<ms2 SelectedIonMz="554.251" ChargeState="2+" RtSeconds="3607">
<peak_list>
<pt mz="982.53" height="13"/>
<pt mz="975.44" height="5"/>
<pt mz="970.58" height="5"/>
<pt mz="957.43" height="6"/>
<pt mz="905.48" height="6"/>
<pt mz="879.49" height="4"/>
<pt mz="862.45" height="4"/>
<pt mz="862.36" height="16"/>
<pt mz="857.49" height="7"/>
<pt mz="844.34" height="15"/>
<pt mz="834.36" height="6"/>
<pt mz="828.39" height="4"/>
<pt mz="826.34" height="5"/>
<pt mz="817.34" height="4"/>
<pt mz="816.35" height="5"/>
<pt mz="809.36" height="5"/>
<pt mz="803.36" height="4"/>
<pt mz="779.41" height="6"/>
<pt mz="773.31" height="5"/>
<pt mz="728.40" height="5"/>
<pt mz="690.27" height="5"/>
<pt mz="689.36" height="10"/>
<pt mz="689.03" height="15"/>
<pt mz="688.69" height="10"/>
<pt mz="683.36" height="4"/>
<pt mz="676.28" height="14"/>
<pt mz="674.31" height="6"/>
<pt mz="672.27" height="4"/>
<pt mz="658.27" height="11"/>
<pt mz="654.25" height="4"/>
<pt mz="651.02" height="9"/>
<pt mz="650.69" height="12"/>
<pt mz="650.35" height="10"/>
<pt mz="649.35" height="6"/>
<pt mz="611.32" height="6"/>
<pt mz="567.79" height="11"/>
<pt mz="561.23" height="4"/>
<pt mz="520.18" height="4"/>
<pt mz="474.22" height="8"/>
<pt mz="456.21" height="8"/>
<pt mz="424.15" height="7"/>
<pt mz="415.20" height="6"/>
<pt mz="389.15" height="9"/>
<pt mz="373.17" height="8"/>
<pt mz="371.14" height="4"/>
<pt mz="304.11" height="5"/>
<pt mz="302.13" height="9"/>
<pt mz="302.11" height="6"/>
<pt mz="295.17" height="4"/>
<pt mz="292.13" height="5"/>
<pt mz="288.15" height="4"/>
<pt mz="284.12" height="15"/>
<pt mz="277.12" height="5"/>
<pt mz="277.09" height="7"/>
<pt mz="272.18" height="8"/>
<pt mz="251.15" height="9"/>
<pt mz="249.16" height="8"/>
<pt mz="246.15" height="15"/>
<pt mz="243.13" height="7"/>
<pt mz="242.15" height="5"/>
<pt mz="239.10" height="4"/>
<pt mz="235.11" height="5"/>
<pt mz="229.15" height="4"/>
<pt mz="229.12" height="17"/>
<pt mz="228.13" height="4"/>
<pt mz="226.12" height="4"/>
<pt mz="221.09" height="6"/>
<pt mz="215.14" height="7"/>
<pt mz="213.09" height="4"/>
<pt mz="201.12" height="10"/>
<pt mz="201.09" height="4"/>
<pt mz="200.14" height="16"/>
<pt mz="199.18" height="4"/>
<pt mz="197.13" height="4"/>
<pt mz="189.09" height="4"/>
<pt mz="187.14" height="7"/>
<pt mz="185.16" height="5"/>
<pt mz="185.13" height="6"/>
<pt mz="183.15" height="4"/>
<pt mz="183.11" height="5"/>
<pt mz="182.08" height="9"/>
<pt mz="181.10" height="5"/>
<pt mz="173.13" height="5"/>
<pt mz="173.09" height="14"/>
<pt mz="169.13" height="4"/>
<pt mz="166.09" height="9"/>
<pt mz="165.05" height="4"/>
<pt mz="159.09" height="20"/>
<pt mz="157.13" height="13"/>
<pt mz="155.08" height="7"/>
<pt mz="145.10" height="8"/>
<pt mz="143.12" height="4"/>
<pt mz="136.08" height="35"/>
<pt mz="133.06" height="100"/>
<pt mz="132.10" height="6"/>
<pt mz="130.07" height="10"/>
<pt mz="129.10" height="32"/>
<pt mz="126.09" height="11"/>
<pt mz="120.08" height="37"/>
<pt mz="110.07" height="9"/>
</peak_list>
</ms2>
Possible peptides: {"ATEATSDWLN": 0.99}
Chemical formula: C47H70N12O19 | Monoisotopic mass: 1106.4880 Da | Share of listed intensity explained: 37% | Organism: Homo sapiens | Residues the ladder does not order: A1-T2, S6-D7
Annotation: y_1 = 133.06; immonium W = 159.09; y_2-17 = 229.12; b_8 = 862.36; y_2 = 246.15; b_8-18 = 844.34; b_3-18 = 284.12; b_7 = 676.28; b_2 = 173.09; b_7-18 = 658.27; b_3 = 302.13; SDW internal = 389.15; b_5-18 = 456.21; a_2 = 145.10; b_4 = 373.17; b_5 = 474.22; b_2-18 = 155.08; b_9-18 = 957.43; a_8 = 834.36; y_3-17 = 415.20; b_9 = 975.44; TSD internal = 304.11; SDW-18 internal = 371.14; y_2-18 = 228.13

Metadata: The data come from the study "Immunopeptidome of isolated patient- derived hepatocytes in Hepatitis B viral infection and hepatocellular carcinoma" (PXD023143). The sample was taken from Homo sapiens. The sample: extract: HLA-I bound peptides (immunoprecipitation). The workflow contained no protease digestion step. Run on Orbitrap Fusion Lumos, fragmented with HCD.